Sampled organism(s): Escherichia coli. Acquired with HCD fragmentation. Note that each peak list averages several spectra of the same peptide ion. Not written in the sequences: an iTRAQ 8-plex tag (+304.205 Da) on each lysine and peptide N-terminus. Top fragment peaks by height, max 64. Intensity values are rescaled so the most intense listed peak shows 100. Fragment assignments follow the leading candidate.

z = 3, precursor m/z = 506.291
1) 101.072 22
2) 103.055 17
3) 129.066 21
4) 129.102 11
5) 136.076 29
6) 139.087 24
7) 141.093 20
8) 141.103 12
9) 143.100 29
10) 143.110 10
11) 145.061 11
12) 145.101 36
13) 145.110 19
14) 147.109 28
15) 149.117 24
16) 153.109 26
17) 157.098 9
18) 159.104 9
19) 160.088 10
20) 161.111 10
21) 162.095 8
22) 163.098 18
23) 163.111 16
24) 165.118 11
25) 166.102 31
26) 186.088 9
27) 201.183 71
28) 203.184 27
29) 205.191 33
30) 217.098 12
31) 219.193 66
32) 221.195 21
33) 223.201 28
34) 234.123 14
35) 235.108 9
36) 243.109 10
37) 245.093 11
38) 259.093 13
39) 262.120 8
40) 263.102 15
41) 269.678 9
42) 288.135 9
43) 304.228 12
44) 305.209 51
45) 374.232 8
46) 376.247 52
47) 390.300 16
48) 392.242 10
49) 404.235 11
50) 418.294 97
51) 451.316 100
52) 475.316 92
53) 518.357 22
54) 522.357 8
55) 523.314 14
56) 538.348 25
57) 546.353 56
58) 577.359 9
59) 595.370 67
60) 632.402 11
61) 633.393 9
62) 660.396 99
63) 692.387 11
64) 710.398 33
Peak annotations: 243.109 -> int GAN, 269.678 -> y2++, 305.209 -> whole tag, 390.300 -> a1, 418.294 -> b1, 451.316 -> y1, 475.316 -> b2, 518.357 -> a3, 538.348 -> y2, 546.353 -> b3, 577.359 -> y3-H2O, 595.370 -> y3, 632.402 -> a4, 660.396 -> b4, 692.387 -> y4-H2O, 710.398 -> y4
Proposed peptide: LGANFDGSK
Assignment confidence: 99%
Competing matches: nothing close
Modified residues: only the fixed ones
Chemical formula: C53[13C]14H109N17[15N]2O20
Monoisotopic mass: 1515.8507 Da
Bonds covered: 8 of 8
Protein's organism: Escherichia coli
Order taken from the database: none